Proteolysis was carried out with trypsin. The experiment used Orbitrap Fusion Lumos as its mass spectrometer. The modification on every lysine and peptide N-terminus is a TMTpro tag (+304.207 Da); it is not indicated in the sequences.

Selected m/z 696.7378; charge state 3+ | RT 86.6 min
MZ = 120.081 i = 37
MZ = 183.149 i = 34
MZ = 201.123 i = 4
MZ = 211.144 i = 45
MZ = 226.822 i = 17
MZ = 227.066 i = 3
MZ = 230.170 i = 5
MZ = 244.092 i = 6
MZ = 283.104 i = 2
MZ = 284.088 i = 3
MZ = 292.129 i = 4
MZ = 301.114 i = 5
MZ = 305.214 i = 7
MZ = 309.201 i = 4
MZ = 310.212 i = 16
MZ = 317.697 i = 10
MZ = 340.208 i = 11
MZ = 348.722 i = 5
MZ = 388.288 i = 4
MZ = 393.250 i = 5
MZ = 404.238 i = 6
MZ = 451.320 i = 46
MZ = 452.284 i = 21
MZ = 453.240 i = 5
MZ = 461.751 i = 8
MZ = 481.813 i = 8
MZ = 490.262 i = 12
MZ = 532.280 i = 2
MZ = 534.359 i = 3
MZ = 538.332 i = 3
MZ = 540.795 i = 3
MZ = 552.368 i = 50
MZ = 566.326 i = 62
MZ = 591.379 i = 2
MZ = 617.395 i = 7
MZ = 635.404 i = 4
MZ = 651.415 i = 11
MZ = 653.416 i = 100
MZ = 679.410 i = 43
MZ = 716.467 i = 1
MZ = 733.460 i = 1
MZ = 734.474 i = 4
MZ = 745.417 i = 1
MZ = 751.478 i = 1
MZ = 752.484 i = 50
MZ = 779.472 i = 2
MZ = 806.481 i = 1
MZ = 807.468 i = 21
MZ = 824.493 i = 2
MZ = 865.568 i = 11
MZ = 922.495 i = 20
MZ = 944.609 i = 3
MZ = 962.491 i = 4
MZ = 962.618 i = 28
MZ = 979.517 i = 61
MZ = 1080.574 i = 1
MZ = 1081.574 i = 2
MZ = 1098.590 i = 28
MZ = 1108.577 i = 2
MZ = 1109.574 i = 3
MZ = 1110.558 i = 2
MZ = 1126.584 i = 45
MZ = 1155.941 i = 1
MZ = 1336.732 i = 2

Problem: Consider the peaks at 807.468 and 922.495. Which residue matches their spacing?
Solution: The interval measures 115.027 and matches aspartate (D), residue mass 115.027.

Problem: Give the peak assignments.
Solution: F immonium (120.081) | int(PL-CO) (183.149) | int(VT) (201.123) | int(PL) (211.144) | int(QD) (244.092) | int(QDG) (301.114) | whole tag (305.214) | int(PLV) (310.212) | y1 (451.320) | b1 (452.284) | y6^2 (481.813) | y2-H2O (534.359) | a2 (538.332) | y2 (552.368) | b2 (566.326) | y3-H2O (635.404) | a3 (651.415) | y3 (653.416) | b3 (679.410) | y4-H2O (734.474) | y4 (752.484) | a4 (779.472) | b4 (807.468) | y5 (865.568) | b5 (922.495) | y6-H2O (944.609) | b6-NH3 (962.491) | y6 (962.618) | b6 (979.517) | a7 (1098.590) | b7-H2O (1108.577) | b7-H2O M+1 (1109.574) | b7 (1126.584) | b9 (1336.732)

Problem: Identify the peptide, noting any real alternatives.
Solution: FNLQDGFPLVTTK (confidence 99%)

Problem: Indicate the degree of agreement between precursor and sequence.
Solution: The calculated m/z equals 696.7377; accordingly, the error equals +0.2 ppm.